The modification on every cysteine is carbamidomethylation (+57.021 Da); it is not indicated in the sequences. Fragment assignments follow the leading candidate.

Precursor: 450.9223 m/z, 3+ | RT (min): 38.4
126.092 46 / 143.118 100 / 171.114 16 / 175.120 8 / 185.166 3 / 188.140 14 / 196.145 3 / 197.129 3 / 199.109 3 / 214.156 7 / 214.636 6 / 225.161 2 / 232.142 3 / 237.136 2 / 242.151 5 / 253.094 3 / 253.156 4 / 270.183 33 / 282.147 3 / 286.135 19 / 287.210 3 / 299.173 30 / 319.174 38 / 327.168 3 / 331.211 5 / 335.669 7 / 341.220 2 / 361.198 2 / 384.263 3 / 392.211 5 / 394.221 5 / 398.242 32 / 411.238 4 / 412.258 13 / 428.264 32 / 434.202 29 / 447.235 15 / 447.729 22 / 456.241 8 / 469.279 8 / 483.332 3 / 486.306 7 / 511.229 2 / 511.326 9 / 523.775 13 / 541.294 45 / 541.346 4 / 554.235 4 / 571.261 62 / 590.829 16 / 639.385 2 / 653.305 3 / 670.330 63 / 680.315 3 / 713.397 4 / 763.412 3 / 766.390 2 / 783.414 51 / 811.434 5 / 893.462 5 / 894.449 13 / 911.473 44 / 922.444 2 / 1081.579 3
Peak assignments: y1 = 175.120; y2 = 232.142; y3 = 319.174; y4 = 434.202; y5 = 571.261; y5++ = 286.135; y6 = 670.330; y6++ = 335.669; y7 = 783.414; y7++ = 392.211; y8 = 911.473; y8++ = 456.241; y9 = 1081.579; y9++ = 541.294; y9+++ = 361.198; y10++ = 590.829; y10+++ = 394.221; b2 = 171.114; b3 = 270.183; b6++ = 341.220; y5-NH3 = 554.235; y6-NH3 = 653.305; y7-NH3 = 766.390; y8-H2O = 893.462; y8-NH3 = 894.449; y8-H2O++ = 447.235; y8-NH3++ = 447.729; a2 = 143.118; int(QI-CO) = 214.156; int(VH) = 237.136; int(QI) = 242.151; int(HD) = 253.094; int(K[Acetyl]Q) = 299.173; int(VK[Acetyl]Q) = 398.242; int(K[Acetyl]QI) = 412.258; int(IVK[Acetyl]Q) = 511.326; imm K(ac)-NH3 = 126.092
Assignment: GIVK[Acetyl]QIVHDSGR
Posterior probability: 0.99
PTMs: acetylation on K4
Theoretical neutral mass: 1349.7415 Da
Error: +2.6 ppm

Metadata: The origin of the sample is Saccharomyces cerevisiae. The study measures how much alanine is wrongly incorporated into yeast proteins when cells express one of 57 alanine tRNAs with altered anticodons. Each strain carries a single-copy plasmid with one tRNA variant under doxycycline induction, and the proteome is analysed by LC-MS/MS to detect substitutions of the codon-specified amino acid by alanine. Sample conditions: material: cells; medium: medium lacking leucine and uracil. Enzyme: trypsin. Measured on Orbitrap Eclipse (HCD).